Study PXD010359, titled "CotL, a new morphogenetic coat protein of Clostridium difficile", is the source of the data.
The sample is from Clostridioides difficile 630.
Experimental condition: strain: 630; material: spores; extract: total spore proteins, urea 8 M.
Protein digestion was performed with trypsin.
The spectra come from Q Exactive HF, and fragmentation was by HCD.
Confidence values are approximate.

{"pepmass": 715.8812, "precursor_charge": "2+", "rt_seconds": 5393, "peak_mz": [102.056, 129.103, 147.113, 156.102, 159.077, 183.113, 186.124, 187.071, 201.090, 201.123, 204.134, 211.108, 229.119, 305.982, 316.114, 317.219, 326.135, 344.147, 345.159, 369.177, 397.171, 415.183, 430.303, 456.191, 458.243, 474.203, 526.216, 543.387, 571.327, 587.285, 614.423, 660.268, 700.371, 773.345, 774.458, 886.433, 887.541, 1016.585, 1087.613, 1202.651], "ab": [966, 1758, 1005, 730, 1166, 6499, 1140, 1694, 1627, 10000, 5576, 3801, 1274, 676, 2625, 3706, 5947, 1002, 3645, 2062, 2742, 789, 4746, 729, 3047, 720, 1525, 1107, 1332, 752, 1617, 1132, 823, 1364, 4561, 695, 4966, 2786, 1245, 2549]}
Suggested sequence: EVDAELC(+57.02)AILLGK - near certain, 99%
Formula: C62H107N15O21S | Monoisotopic mass: 1429.7487 Da | Matched intensity: 81% | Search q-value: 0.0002 | Taxon: Clostridioides difficile | Measured neutral mass: 1429.748 Da
Labelled peaks:
y1: 147.113
y2: 204.134
y3: 317.219
y4: 430.303
y5: 543.387
y6: 614.423
y7: 774.458
y8: 887.541
y9: 1016.585
y10: 1087.613
y11: 1202.651
b2: 229.119
b3: 344.147
b4: 415.183
y1-H2O: 129.103
y2-H2O: 186.124
b2-H2O: 211.108
b3-H2O: 326.135
b4-H2O: 397.171
b5-H2O: 526.216
a1: 102.056
a2: 201.123
int DA-CO: 159.077
int DA: 187.071
int DAE: 316.114
int LC(+57.02)A: 345.159
int LC(+57.02)AI: 458.243
int AELC(+57.02): 474.203